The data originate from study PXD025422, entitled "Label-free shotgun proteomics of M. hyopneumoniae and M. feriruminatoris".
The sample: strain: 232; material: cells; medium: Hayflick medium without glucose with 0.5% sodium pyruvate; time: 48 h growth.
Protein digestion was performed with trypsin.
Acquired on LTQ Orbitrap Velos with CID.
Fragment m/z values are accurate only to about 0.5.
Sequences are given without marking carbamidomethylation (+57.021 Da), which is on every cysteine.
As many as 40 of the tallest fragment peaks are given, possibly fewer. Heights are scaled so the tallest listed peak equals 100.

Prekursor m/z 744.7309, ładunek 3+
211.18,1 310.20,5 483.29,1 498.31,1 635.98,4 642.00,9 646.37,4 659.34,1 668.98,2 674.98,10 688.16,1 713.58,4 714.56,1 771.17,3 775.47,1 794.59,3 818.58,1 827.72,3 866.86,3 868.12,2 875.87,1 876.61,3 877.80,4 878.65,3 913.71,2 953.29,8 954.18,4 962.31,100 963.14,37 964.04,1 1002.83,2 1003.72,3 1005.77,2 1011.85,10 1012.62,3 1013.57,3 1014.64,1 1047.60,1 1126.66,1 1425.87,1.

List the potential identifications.
PLVPATIDGEIIHTCLVNNR - 99%

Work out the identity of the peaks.
- y17++, 962.31
- y18+++, 674.98
- y18++, 1011.85
- y17+++, 642.00
- y17-H2O++, 953.29
- b3, 310.20
- y12++, 713.58
- y7, 876.61
- y13++, 771.17
- y14++, 827.72
- y16++, 913.71
- b2, 211.18
- y12, 1425.87
- y6, 775.47
- y9, 1126.66

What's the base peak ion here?
That's y17++ at m/z 962.31, in other words the last 17 residues (PATIDGEIIHTCLVNNR), charge 2+.

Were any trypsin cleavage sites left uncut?
The peptide contains none.

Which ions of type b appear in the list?
b2 and b3.